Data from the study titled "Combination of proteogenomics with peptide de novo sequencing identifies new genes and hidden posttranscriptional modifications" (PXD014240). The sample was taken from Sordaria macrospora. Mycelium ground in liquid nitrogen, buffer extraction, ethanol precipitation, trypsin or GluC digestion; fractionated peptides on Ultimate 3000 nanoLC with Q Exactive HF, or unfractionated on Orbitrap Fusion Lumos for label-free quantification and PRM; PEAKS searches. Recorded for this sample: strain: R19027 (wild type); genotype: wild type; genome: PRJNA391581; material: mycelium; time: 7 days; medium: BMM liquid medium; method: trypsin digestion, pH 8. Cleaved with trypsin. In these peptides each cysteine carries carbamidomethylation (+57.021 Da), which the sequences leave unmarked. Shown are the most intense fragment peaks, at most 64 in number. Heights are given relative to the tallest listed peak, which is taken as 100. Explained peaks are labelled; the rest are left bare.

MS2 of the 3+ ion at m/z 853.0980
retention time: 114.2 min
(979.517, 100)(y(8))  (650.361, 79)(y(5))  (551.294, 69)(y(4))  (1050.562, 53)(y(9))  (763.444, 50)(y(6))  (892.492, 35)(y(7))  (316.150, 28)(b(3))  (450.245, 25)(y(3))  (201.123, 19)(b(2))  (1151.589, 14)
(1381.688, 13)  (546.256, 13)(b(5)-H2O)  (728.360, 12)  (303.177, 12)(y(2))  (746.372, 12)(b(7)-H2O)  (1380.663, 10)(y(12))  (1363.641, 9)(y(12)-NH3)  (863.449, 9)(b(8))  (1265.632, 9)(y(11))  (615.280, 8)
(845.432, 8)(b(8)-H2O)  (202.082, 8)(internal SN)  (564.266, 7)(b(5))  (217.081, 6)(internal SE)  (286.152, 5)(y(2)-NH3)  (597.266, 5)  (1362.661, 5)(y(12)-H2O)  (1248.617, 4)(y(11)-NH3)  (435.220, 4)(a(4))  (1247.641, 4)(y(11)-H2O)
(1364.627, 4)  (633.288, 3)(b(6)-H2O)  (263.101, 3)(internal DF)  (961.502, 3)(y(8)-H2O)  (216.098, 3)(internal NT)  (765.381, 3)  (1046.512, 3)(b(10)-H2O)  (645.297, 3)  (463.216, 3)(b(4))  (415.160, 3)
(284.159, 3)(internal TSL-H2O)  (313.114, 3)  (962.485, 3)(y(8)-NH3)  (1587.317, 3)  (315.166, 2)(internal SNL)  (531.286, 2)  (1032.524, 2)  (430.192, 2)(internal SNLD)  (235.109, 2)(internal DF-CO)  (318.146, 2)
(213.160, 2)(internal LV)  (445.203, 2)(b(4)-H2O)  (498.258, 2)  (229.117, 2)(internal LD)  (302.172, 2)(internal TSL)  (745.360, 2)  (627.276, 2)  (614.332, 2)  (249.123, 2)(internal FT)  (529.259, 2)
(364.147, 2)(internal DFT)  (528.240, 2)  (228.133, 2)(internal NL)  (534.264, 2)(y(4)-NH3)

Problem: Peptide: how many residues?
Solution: The peptide is 23 residues long.

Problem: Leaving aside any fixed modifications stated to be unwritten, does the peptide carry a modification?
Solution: No reportable modification.

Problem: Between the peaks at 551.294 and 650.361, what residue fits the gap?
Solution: Measured gap 99.067 versus residue mass 99.068: a match to valine (V).

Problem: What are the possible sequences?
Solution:
* SLDFTSLVSNLDNTASEIVTFQR: very high

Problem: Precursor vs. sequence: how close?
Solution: Computed m/z 853.0975, giving +0.6 ppm error.

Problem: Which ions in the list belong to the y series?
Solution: y2, y3, y4, y5, y6, y7, y8, y9, y11 and y12.

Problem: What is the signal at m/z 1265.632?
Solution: Ion y(11) is the peak at m/z 1265.632: the last 11 residues (NTASEIVTFQR), charge 1+.